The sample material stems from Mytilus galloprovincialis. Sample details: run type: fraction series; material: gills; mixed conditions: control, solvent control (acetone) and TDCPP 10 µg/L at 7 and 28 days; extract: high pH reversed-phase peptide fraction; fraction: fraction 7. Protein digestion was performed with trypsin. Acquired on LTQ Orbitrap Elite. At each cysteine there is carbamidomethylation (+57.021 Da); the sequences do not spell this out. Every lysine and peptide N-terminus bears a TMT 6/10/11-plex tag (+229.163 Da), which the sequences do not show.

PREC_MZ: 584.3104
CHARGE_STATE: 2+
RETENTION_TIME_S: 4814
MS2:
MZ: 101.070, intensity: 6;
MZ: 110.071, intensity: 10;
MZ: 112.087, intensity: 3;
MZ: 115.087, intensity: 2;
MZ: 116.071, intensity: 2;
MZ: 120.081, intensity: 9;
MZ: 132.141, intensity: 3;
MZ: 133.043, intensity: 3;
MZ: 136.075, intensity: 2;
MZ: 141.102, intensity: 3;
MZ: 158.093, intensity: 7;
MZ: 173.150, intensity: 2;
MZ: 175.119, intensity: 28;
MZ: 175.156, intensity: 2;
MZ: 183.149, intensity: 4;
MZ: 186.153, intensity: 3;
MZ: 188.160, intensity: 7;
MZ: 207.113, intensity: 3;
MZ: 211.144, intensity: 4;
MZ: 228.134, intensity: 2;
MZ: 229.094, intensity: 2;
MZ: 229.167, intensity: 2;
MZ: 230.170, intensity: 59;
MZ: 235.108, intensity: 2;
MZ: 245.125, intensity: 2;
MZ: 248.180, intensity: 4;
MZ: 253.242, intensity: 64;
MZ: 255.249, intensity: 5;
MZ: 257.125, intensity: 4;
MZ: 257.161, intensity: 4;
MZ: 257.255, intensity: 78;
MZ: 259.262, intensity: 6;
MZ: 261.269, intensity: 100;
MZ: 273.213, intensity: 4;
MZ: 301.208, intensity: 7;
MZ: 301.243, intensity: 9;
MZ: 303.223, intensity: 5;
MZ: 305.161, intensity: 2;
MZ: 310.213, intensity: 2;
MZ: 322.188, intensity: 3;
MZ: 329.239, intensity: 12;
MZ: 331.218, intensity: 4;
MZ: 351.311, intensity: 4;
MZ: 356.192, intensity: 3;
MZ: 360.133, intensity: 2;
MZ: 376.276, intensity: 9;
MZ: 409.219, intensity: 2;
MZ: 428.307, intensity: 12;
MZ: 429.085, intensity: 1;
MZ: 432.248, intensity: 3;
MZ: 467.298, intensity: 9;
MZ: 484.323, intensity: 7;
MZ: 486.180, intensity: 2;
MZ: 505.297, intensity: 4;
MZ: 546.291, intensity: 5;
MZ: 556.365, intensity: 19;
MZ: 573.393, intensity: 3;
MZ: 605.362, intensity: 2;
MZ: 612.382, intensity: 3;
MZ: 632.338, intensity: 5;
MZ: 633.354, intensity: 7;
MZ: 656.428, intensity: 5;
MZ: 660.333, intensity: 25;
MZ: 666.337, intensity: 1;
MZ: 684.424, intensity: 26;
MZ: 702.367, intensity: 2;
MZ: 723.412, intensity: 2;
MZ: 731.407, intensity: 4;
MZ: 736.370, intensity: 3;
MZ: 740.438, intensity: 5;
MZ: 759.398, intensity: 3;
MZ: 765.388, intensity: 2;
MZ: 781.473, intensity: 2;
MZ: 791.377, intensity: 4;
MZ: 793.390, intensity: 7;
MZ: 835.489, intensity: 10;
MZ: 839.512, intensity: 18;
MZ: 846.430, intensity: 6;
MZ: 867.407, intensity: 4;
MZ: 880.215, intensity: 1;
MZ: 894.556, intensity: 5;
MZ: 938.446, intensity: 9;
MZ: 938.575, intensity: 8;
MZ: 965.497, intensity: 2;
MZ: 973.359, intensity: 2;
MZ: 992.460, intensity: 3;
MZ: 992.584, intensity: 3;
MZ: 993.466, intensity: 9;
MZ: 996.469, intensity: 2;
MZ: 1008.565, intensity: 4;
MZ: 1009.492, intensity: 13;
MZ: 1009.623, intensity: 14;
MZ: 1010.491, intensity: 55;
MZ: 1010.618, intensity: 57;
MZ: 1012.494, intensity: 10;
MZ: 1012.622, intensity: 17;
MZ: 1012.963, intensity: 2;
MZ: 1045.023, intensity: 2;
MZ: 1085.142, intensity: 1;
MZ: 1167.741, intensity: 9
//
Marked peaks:
y1: 175.119
y2: 322.188
y3: 409.219
y7: 736.370
y8: 867.407
b1: 301.208
b2: 432.248
b4: 546.291
b5: 660.333
b6: 759.398
b7: 846.430
y1-NH3: 158.093
y2-NH3: 305.161
a1: 273.213
a5: 632.338
a6: 731.407
imm(R-NH3): 112.087
imm(F): 120.081
tag ion: 230.170
Sequences that fit:
1. AMGGNVSFR | high
Elemental formula: C47[13C]4H83N14[15N]O14S | Precursor mass error: -0.6 ppm | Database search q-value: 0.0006 | Order not shown by the fragments: none